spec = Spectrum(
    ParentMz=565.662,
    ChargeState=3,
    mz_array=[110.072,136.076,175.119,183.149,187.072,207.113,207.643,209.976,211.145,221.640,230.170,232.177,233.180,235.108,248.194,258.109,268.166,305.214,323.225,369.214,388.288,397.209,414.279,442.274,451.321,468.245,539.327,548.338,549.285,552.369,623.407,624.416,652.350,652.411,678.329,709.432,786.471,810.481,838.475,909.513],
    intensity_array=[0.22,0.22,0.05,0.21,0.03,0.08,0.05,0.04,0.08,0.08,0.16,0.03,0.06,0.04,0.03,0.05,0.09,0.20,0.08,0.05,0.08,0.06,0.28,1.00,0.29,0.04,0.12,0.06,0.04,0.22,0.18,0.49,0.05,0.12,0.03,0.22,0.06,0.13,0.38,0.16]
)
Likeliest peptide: [TMTpro]-HPLGEAYATK[TMTpro], very high, 99%
Formula: C65[13C]14H125N15[15N]4O21 | Theoretical neutral mass: 1693.9649 Da | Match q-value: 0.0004 | Protein: Haloacid dehalogenase-like hydrolase domain-containing protein 3 (HDHD3, Q9BSH5) | Measured neutral mass: 1693.964 Da | Order taken from the database: none
Peak labels:
110.072,H immonium
136.076,Y immonium
183.149,int PL-CO
187.072,int GE
207.113,int AY-CO
211.145,int PL
221.640,b(1)^2+
235.108,int AY
258.109,int GEA
268.166,int PLG
305.214,cleaved tag
397.209,int PLGE
414.279,a(1)
442.274,b(1)
451.321,y(1)
468.245,int PLGEA
539.327,b(2)
552.369,y(2)
623.407,y(3)
624.416,a(3)
652.411,b(3)
709.432,b(4)
786.471,y(4)
810.481,a(5)
838.475,b(5)
909.513,b(6)

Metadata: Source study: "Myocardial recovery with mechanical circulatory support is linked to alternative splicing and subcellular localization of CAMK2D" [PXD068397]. Biological source: Homo sapiens. Heart tissue reduced/alkylated (TCEP, chloroacetamide), SP3 Lys-C/trypsin digestion, TiO2 then Fe-NTA phosphopeptide enrichment, TMTpro labelling, high-pH reversed-phase fractionation into 12 fractions, nanoLC C18 on Q Exactive HF-X, DDA top15 HCD. Proteins were proteolysed with trypsin. These spectra were measured on Q Exactive HF-X. Where isotope peaks gave a fragment's charge, it was converted to its singly charged m/z.